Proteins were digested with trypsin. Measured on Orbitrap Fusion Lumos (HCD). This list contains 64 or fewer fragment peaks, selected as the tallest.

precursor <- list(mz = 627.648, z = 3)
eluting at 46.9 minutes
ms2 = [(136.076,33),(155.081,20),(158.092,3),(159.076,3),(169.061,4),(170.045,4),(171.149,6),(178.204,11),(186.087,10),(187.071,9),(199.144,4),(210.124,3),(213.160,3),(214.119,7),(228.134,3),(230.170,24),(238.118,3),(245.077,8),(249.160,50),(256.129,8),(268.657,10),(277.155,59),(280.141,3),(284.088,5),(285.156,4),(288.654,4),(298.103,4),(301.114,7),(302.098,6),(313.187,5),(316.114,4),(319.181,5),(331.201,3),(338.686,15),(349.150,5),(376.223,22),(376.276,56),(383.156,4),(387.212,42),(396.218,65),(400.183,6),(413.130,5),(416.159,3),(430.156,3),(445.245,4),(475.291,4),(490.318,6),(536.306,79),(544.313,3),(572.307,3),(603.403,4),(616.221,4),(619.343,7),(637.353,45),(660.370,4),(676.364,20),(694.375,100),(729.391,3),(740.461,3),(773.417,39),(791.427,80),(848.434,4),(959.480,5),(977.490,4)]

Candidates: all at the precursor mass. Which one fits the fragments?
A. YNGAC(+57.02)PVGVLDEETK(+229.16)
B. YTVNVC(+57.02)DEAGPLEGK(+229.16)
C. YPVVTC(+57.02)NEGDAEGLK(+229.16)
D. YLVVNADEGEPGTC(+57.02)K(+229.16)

YLVVNADEGEPGTC(+57.02)K(+229.16), option D.

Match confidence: confident
Peak annotations: 376.28 y1, 536.31 y2, 268.66 y2++, 637.35 y3, 319.18 y3++, 694.38 y4, 791.43 y5, 396.22 y5++, 977.49 y7, 277.16 b2, 376.22 b3, 475.29 b4, 660.37 b6, 619.34 y3-H2O, 676.36 y4-H2O, 338.69 y4-H2O++, 773.42 y5-H2O, 387.21 y5-H2O++, 959.48 y7-H2O, 572.31 b5-NH3, 249.16 a2, 155.08 internal PG, 158.09 internal NA-CO, 159.08 internal GT, 171.15 internal VV-CO, 186.09 internal NA, 187.07 internal AD, 199.14 internal VV, 213.16 internal LV, 214.12 internal VN, 238.12 internal PGT-H2O, 245.08 internal DE, 256.13 internal PGT, 284.09 internal DEG-H2O, 285.16 internal VNA, 298.10 internal ADE-H2O, 301.11 internal NAD, 302.10 internal DEG, 313.19 internal VVN, 316.11 internal ADE, 400.18 internal VNAD, 416.16 internal PGTC(+57.02), 430.16 internal NADE, 136.08 imm Y, 230.17 intact tag